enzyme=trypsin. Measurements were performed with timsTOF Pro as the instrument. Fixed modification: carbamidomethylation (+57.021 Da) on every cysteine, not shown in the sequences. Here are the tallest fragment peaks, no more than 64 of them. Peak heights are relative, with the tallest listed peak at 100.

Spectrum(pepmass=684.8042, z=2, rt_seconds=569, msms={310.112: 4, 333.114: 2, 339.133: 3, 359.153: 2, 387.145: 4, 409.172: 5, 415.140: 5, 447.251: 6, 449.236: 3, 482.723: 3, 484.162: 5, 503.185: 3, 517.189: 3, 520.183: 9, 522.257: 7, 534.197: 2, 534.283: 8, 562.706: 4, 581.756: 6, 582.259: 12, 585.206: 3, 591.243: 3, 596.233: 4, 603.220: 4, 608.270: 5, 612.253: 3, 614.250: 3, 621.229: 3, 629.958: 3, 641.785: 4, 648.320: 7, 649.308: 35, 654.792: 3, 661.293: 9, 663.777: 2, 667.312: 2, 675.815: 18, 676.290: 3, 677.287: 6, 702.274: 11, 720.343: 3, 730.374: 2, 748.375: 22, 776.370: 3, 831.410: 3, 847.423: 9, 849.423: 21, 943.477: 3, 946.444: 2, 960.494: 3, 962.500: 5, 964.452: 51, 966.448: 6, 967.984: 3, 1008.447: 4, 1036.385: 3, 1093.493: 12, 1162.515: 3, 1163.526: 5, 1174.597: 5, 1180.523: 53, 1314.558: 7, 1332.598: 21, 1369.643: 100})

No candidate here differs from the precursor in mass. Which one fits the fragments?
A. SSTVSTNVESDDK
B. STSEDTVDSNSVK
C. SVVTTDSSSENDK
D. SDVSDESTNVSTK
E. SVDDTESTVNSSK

Answer: B

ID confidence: 0.99
Peak identities: 447.251 -> y(4); 534.283 -> y(5); 649.308 -> y(6); 748.375 -> y(7); 849.423 -> y(8); 964.452 -> y(9); 482.723 -> y(9)²⁺; 1093.493 -> y(10); 1180.523 -> y(11); 520.183 -> b(5); 621.229 -> b(6); 831.410 -> y(8)-H2O; 946.444 -> y(9)-H2O; 1162.515 -> y(11)-H2O; 581.756 -> y(11)-H2O²⁺; 387.145 -> b(4)-H2O; 603.220 -> b(6)-H2O; 676.290 -> precursor-NH3²⁺